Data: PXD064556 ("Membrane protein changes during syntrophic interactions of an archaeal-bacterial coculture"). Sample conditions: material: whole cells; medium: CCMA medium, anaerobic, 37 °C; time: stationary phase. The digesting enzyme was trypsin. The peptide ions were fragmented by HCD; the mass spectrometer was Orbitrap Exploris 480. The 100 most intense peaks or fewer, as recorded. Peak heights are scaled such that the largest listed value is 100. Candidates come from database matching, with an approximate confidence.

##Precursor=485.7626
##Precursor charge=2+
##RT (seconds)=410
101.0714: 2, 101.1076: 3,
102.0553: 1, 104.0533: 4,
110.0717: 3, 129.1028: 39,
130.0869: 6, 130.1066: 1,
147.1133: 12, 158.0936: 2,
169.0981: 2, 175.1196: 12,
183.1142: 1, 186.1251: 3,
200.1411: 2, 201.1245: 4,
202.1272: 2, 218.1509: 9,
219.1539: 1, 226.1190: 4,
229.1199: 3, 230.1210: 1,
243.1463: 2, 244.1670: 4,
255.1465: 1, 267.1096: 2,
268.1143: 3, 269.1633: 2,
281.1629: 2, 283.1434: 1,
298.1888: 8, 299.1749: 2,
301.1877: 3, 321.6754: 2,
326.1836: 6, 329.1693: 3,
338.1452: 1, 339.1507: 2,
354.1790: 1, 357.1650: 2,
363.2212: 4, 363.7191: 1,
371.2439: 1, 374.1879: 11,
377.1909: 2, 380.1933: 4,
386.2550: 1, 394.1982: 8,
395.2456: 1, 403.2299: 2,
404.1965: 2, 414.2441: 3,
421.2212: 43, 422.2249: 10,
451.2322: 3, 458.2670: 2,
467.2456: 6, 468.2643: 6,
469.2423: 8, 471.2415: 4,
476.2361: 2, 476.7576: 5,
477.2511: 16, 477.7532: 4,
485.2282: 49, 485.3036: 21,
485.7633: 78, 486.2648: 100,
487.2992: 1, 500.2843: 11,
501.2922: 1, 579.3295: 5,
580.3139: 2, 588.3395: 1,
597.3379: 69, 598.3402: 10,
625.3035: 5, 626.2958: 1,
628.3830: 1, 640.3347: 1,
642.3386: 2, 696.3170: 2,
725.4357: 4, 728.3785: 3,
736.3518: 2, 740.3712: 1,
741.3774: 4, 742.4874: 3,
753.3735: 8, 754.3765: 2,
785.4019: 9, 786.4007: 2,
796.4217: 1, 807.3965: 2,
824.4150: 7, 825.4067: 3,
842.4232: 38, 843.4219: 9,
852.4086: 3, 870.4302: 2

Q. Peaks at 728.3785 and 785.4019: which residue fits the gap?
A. A gap of 57.0234 fits glycine (G), residue mass 57.0215.

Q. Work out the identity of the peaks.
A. 147.1133 = y1 +K | 218.1509 = y2 +A | 403.2299 = y4 +GQ | 500.2843 = y5 +P | 597.3379 = y6 +P | 299.1749 = y6^2+ | 728.3785 = y7 +M | 785.4019 = y8 +G | 842.4232 = y9 +G | 186.1251 = b2 +KG | 243.1463 = b3 +G | 374.1879 = b4 +M | 471.2415 = b5 +P | 753.3735 = b8 +PGQ | 377.1909 = b8^2+ | 824.4150 = b9 +A | 129.1028 = y1-H2O | 130.0869 = y1-NH3 | 200.1411 = y2-H2O | 201.1245 = y2-NH3 | 580.3139 = y6-NH3 | 169.0981 = b2-NH3 | 226.1190 = b3-NH3 | 357.1650 = b4-NH3 | 736.3518 = b8-NH3 | 404.1965 = b9-NH3^2+ | 101.1076 = a1 | 796.4217 = a9 | 476.7576 = p-H2O^2+ | 477.2511 = p-NH3^2+ | 485.7633 = p^2+ | 283.1434 = PGQ internal | 354.1790 = PGQA internal | 380.1933 = PPGQ internal | 451.2322 = PPGQA internal | 101.0714 = imm. Q | 104.0533 = imm. M | 130.1066 = y1-H2O M+1 | 219.1539 = y2 M+1 | 477.7532 = p-NH3^2+ M+1 | 501.2922 = y5 M+1 | 598.3402 = y6 M+1 | 754.3765 = b8 M+1 | 786.4007 = y8 M+1 | 843.4219 = y9 M+1

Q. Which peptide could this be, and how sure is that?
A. KGGMPPGQAK - very high

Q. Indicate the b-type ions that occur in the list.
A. b2, b3, b4, b5, b8 and b9.